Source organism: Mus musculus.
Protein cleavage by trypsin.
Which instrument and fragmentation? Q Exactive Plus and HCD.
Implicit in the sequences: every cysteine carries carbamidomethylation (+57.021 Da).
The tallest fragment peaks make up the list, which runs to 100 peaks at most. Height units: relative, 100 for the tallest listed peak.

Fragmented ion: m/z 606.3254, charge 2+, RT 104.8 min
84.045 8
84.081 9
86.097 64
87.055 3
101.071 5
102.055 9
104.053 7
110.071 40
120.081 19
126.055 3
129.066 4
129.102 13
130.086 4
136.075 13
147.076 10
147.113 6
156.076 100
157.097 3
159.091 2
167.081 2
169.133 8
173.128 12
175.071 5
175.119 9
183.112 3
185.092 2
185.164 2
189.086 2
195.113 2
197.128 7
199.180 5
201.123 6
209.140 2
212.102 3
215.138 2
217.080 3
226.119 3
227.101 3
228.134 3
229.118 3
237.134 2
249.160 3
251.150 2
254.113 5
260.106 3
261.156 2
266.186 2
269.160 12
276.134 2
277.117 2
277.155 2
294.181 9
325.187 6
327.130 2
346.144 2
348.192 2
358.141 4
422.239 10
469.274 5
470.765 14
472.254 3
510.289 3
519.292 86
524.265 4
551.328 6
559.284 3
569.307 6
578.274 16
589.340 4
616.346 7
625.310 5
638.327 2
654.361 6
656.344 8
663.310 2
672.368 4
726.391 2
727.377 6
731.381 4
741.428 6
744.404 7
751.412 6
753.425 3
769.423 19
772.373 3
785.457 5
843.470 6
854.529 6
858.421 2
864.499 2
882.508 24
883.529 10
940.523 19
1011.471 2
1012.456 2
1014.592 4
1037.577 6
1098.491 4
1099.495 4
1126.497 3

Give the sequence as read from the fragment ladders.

Precursor record: m/z 606.3254 | charge 2+ | neutral mass 1210.636 Da.

The y ladder begins at 19.018 (water plus a proton) and is read from the C-terminus:
y1 156.076: +137.058 = H
y2 269.160: +113.084 = L/I
y4 469.274: +200.114 = a mass that would fit L/I + S, or T + V
y5 616.346: +147.072 = F
y6 744.404: +128.058 = Q
y7 843.470: +99.066 = V
y8 940.523: +97.053 = P
y9 1037.577: +97.054 = P
Difference between MH+ and the last y ion: 174.07 = perhaps S + S

From these steps alone: [gap 174.07]PPVQF[gap 200.114]LH. Read L as L or I.

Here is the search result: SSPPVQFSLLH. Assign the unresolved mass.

174.07: SS, 174.064 by calculation
200.114: SL, 200.116 by calculation
The whole peptide comes to 1210.635 Da, against 1210.636 measured.

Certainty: firm
Identified fragments:
156.08,y1
519.29,y9^2
86.10,immonium L/I
110.07,immonium H
120.08,immonium F
940.52,y8
470.77,y8^2
269.16,y2
173.13,int SL-CO
422.24,y7^2
147.08,a2
294.18,int PPV
169.13,int PV-CO
84.05,immonium Q-NH3
656.34,int PPVQFS
197.13,int PV
744.40,y6
616.35,y5
325.19,int PVQ
1037.58,y9
201.12,int SL
569.31,int PPVQF
727.38,y6-NH3
843.47,y7
101.07,immonium Q
175.07,b2
469.27,y4
254.11,b3-H2O
672.37,int PVQFSL
228.13,int VQ
510.29,y9-H2O^2
559.28,int PVQFS
157.10,int SP-CO
183.11,int SL-H2O
472.25,int PVQF
167.08,int SP-H2O
251.15,y2-H2O
195.11,int PP
726.39,y6-H2O
276.13,int QF
348.19,int FSL
185.09,int SP